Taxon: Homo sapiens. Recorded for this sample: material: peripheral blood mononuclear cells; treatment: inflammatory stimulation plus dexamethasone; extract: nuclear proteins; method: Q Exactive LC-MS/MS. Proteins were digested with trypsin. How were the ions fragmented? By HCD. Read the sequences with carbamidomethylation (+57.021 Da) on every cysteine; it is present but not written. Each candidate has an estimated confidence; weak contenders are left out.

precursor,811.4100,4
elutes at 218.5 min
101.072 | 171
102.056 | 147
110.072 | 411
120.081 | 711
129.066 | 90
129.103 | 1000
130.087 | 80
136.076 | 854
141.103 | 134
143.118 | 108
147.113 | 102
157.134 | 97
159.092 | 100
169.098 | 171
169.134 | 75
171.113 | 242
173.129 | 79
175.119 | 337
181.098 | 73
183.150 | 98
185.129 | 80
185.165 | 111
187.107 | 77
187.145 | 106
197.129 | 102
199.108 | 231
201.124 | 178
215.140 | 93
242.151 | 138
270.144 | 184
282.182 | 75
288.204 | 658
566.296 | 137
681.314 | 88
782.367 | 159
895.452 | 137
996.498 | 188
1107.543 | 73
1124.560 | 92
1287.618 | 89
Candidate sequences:
1) TPALVFEHVNNTDFKQLYQTLTDYDIR with an M+1 precursor (prob. 85%)
2) something unlisted (prob. 15%)
Calculated monoisotopic mass: 3240.6091 Da | Explained intensity: 74%
Peak identities: 136.076 imm. Y; 120.081 imm. F; 288.204 y2; 110.072 imm. H; 175.119 y1; 171.113 a2; 199.108 b2; 996.498 y8; 270.144 b3; 101.072 imm. Q; 169.098 internal PA; 782.367 y6; 102.056 imm. E; 242.151 a3; 566.296 y4; 895.452 b8; 141.103 internal PA-CO; 187.145 internal TL-CO; 197.129 internal TL-H2O; 157.134 internal AL-CO; 215.140 internal TL; 1124.560 y9; 1287.618 y10; 681.314 y5; 185.129 internal AL; 282.182 internal PAL; 1107.543 y9-NH3; 181.098 b2-H2O